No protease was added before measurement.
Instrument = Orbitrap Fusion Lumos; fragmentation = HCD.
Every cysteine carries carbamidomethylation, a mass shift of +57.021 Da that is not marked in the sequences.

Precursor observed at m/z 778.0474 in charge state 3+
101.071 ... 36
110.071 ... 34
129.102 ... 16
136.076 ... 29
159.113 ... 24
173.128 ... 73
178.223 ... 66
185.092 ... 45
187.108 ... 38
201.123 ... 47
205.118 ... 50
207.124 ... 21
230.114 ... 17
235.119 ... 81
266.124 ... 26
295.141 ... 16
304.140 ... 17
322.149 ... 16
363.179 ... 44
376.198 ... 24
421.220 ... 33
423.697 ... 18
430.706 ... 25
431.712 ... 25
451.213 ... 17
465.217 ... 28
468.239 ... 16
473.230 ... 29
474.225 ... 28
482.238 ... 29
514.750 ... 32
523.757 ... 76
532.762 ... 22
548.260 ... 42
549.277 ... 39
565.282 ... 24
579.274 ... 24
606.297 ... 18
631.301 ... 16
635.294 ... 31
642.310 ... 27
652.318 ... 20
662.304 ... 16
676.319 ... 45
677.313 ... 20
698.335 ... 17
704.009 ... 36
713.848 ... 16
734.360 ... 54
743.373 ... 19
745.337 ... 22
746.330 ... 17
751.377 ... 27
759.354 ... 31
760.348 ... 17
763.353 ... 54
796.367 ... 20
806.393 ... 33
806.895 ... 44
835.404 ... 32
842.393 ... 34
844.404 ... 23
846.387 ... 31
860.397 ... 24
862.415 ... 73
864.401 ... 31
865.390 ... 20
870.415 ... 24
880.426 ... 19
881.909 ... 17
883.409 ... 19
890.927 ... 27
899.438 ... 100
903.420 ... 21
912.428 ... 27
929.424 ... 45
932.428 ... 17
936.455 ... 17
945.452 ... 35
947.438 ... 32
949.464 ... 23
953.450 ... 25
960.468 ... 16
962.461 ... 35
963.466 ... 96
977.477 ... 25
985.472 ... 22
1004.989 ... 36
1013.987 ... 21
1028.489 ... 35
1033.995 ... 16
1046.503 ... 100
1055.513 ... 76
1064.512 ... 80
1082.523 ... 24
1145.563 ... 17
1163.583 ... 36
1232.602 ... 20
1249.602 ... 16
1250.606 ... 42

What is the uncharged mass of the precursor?
2331.120 Da. Working: subtract the proton mass 1.00728 from the m/z, then multiply by 3.

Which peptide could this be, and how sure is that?
VSPHQGQQTTVSPHQGQQTTVS - 99%

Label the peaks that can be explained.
[(101.07, "imm(Q)"), (110.07, "imm(H)"), (159.11, "a2"), (173.13, "int(TV-CO)"), (185.09, "int(SP)"), (187.11, "b2"), (201.12, "int(TV)"), (205.12, "y2"), (207.12, "int(PH-CO)"), (230.11, "int(QT)"), (235.12, "int(PH)"), (266.12, "int(HQ)"), (295.14, "b6-NH3++"), (304.14, "int(SPH-H2O)"), (322.15, "int(SPH)"), (363.18, "int(PHQ)"), (421.22, "b4"), (431.71, "b8++"), (473.23, "b9-H2O++"), (482.24, "b9++"), (523.76, "b10-H2O++"), (532.76, "b10++"), (548.26, "int(PHQGQ)"), (549.28, "b5"), (606.30, "b6"), (676.32, "int(PHQGQQ)"), (734.36, "b7"), (806.90, "b15++"), (835.40, "b16++"), (844.40, "b8-H2O"), (862.42, "b8"), (890.93, "b17-NH3++"), (899.44, "b17++"), (945.45, "b9-H2O"), (963.47, "b9"), (985.47, "y9"), (1004.99, "b19-H2O++"), (1013.99, "b19++"), (1046.50, "b10-H2O"), (1055.51, "b20-H2O++"), (1064.51, "b10"), (1082.52, "y10"), (1145.56, "b11-H2O"), (1163.58, "b11"), (1232.60, "b12-H2O"), (1250.61, "b12")]

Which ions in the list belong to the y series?
y2, y9 and y10.